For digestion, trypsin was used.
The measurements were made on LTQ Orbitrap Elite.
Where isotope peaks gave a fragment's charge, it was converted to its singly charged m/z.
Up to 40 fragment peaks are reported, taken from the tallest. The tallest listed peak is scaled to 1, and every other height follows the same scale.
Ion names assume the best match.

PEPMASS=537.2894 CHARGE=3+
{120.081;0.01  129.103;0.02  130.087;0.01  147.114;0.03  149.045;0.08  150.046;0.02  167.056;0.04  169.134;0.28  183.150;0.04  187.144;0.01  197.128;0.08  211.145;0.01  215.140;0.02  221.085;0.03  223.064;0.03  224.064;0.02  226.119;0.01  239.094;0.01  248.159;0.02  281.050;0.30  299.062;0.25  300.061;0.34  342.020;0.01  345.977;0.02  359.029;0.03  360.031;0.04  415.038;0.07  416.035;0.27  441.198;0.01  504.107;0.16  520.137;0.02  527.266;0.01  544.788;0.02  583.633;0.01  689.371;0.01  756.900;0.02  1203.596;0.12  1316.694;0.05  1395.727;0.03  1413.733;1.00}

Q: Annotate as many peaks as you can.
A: 129.103: y1-H2O+, 130.087: y1-NH3+, 147.114: y1+, 169.134: a2+, 183.150: internal PL-CO, 187.144: internal LT-CO, 197.128: b2+, 211.145: internal PL, 215.140: internal LT, 248.159: y2+, 441.198: internal PLDD, 544.788: y10++, 756.900: y14++, 1203.596: y11+, 1316.694: y12+, 1395.727: y13-H2O+, 1413.733: y13+

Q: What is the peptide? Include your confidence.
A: PVPLDDSNRPASLTK
Confidence in the match: 0.99